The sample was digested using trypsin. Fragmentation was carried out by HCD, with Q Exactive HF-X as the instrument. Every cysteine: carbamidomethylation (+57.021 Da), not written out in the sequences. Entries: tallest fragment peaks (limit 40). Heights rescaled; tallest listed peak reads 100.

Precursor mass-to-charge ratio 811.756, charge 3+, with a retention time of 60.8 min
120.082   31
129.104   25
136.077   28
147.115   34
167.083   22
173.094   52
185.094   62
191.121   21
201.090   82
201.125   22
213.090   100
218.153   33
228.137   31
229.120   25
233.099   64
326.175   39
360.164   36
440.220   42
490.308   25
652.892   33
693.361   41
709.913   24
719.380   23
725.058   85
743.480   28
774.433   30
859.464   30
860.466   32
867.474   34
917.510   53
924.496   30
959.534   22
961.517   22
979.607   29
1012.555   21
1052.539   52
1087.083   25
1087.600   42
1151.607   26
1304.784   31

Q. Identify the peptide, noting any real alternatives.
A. EMPDLNWENPEVHVALLDIAK - very high, 99%

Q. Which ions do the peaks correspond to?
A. y(19)^3 = 725.06, a(2) = 233.10, internal PDLN = 440.22, internal PDL = 326.18, y(1) = 147.12, y(15)^2 = 867.47, y(2) = 218.15, y(12)^2 = 652.89, y(12) = 1304.78, y(16)^2 = 924.50, y(14)^2 = 774.43, y(9) = 979.61, y(7) = 743.48, y(1)-18 = 129.10, y(9)^2 = 490.31, y(19)^2 = 1087.08, y(13)^2 = 709.91, y(2)-17 = 201.13